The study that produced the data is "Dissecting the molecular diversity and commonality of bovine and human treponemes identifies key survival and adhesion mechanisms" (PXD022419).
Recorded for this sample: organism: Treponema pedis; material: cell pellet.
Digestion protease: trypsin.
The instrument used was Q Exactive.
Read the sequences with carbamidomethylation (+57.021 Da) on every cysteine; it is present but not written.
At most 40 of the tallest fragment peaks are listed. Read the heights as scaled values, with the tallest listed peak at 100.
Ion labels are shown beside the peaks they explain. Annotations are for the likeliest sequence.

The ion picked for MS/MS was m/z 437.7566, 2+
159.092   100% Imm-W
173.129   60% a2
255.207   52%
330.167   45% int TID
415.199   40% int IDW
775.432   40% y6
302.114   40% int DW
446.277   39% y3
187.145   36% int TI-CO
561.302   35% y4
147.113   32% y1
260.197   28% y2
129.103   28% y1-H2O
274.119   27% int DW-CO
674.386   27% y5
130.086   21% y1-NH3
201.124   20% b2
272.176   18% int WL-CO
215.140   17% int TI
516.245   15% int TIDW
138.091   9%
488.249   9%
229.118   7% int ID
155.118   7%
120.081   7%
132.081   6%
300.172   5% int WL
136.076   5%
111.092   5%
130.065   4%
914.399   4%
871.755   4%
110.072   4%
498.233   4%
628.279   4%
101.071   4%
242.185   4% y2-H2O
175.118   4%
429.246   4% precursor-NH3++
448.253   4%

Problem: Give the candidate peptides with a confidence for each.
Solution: VTIDWLK [99%]